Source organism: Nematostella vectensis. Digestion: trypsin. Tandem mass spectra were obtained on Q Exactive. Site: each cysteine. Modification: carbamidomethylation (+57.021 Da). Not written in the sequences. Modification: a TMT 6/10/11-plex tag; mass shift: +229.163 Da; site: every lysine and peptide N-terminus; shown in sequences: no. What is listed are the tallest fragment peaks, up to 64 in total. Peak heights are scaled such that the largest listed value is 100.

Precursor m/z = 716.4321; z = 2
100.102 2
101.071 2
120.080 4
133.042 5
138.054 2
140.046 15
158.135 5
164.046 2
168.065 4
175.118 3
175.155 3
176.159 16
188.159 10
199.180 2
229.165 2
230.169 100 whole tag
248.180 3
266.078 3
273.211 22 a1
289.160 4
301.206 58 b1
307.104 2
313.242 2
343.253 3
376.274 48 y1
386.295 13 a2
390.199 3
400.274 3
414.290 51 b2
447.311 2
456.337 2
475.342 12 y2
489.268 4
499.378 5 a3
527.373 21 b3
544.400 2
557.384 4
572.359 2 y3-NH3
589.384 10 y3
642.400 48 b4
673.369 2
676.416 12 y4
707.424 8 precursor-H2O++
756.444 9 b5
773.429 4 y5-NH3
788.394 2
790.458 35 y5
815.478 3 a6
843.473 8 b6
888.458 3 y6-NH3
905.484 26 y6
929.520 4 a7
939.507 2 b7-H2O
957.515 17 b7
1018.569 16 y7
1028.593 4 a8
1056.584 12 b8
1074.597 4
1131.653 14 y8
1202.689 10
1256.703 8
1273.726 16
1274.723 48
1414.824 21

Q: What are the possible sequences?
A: ALIDNSNVK
Posterior probability: 0.99

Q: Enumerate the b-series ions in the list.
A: b1, b2, b3, b4, b5, b6, b7 and b8.

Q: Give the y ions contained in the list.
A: y1, y2, y3, y4, y5, y6, y7 and y8.

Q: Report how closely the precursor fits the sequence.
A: The calculated m/z comes out at 716.4322, for an error of -0.2 ppm.

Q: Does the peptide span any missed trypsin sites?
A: No, none.